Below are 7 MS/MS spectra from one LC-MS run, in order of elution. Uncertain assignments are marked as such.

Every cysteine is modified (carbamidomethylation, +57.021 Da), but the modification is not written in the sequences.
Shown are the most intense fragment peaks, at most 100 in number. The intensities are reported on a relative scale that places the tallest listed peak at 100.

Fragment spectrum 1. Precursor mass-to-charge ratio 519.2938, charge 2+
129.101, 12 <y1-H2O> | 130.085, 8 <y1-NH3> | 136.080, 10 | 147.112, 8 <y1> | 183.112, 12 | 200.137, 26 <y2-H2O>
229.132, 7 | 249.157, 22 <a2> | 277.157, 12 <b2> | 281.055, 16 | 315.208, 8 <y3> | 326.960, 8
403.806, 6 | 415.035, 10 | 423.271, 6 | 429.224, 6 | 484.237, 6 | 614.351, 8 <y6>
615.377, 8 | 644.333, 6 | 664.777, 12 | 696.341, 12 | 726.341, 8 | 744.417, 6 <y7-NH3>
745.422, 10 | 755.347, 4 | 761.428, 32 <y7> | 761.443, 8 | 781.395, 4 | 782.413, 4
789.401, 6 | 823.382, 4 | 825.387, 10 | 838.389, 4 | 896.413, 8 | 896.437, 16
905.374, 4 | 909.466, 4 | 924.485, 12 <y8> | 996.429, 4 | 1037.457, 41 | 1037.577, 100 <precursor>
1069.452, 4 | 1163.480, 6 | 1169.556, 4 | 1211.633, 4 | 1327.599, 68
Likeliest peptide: LYFNGKPAK
Probability: 85%
Molecular formula: C50H76N12O12; Cleavages seen: 5 of 8; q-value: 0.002; Protein's organism: Fasciola hepatica; Measured neutral mass: 1036.573 Da; Order not shown by the fragments: N4-K6, P7-A8

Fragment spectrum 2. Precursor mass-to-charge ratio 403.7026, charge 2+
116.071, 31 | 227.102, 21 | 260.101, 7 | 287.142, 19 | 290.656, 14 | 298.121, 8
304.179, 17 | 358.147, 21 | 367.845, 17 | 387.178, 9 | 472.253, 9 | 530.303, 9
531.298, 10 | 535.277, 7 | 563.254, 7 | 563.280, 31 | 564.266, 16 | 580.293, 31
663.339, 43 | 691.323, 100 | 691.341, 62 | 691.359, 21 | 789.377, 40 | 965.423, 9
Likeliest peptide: unknown
Measured neutral mass: 805.391 Da

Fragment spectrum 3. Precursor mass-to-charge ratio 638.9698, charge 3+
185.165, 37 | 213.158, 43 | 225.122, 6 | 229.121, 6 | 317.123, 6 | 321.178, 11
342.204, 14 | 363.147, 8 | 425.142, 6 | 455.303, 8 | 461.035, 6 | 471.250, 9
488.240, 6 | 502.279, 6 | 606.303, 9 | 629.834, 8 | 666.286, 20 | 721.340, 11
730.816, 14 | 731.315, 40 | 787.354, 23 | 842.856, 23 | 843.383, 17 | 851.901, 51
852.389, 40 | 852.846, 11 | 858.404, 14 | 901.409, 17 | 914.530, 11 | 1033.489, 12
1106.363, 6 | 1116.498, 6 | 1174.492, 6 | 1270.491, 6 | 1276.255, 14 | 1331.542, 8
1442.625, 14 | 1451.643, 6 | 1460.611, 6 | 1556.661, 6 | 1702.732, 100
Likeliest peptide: none found
Measured neutral mass: 1913.888 Da

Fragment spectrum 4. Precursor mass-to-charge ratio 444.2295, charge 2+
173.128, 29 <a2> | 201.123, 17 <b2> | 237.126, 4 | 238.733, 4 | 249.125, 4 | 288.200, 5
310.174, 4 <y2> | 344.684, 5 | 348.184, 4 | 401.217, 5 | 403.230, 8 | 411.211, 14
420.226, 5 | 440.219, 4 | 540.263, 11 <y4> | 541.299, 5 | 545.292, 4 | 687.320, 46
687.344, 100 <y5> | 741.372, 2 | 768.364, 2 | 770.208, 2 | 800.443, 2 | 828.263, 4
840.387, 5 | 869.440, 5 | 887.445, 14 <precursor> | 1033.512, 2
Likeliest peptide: SLFETYK
Probability: 25%
Measured neutral mass: 886.444 Da

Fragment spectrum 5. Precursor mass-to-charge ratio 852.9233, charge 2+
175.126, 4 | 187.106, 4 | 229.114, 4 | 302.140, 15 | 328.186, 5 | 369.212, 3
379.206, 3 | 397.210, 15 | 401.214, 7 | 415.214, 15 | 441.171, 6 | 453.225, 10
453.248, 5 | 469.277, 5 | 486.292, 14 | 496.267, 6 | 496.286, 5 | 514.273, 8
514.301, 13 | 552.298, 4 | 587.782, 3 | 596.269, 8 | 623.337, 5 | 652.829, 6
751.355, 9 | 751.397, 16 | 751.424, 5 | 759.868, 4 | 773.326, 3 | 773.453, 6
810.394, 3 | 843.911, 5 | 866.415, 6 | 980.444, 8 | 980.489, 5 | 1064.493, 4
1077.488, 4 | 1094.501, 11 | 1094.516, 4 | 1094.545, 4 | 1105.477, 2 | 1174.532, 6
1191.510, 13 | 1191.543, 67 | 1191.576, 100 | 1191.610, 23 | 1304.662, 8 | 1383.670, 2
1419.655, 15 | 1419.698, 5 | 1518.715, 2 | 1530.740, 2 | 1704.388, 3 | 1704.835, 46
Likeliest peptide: no peptide assigned
Measured neutral mass: 1703.832 Da

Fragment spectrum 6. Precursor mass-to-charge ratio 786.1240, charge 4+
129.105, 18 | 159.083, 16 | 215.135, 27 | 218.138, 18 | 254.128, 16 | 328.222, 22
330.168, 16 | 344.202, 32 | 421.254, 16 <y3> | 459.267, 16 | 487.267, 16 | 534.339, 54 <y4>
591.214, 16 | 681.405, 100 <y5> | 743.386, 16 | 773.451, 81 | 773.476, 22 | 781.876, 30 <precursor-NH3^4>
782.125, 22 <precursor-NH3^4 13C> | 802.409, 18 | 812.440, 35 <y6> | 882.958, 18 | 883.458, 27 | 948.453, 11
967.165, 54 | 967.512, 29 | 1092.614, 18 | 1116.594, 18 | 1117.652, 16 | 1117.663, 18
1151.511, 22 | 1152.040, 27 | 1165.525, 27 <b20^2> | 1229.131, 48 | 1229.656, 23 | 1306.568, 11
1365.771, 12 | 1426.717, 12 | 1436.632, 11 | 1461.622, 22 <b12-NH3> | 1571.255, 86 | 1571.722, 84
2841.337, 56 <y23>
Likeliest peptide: GDKYCDENRPSRPFFTSSNAMFIVFR
Probability: 60%
Measured neutral mass: 3140.467 Da

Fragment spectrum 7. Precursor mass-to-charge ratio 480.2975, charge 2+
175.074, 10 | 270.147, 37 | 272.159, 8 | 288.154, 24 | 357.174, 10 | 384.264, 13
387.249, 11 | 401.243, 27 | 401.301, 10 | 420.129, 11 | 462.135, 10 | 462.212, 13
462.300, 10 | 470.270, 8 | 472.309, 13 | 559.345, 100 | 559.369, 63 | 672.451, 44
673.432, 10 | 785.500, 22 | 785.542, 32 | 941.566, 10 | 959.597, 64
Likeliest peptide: no peptide assigned
Measured neutral mass: 958.580 Da

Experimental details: Sample: Fasciola hepatica. Extracellular vesicles from 5 h adult worm excretory-secretory culture, concentrated by gravity flow dialysis (1000 kDa) and 0.2 µm filtered; in-solution trypsin digestion, C18 stage tip, nanoLC-ESI-MS/MS on Orbitrap Fusion, Mascot/Scaffold search. Recorded for this sample: material: extracellular vesicles from excretory-secretory products; time: adult stage, 5 h culture; extract: gravity flow dialysis isolation. Cleavage enzyme: trypsin.